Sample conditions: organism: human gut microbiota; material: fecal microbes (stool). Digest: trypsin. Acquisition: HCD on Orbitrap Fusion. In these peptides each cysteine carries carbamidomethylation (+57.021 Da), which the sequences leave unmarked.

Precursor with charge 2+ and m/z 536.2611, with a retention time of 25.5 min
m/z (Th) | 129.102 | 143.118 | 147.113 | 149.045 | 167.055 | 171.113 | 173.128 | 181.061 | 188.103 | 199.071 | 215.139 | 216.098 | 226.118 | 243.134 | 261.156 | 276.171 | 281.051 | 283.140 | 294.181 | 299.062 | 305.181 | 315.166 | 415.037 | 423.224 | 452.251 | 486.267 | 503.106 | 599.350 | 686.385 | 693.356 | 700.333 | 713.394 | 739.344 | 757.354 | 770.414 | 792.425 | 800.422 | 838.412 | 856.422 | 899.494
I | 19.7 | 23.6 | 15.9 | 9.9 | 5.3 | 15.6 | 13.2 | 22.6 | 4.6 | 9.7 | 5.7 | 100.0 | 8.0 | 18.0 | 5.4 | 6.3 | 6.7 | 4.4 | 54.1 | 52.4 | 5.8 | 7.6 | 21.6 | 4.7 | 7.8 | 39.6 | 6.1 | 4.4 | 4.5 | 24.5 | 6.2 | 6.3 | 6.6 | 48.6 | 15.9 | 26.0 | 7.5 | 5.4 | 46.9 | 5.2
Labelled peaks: [(129.102, "y1-H2O"), (147.113, "y1"), (188.103, "a2"), (199.071, "b2-NH3"), (216.098, "b2"), (305.181, "y3"), (315.166, "b3"), (700.333, "y6"), (739.344, "y7-H2O"), (757.354, "y7"), (838.412, "y8-H2O"), (856.422, "y8")]
Candidates, best first:
1. SQVGTMYGTK	firm, 99%
Modified residues: none | Theoretical neutral mass: 1070.5066 Da | Matched intensity: 39%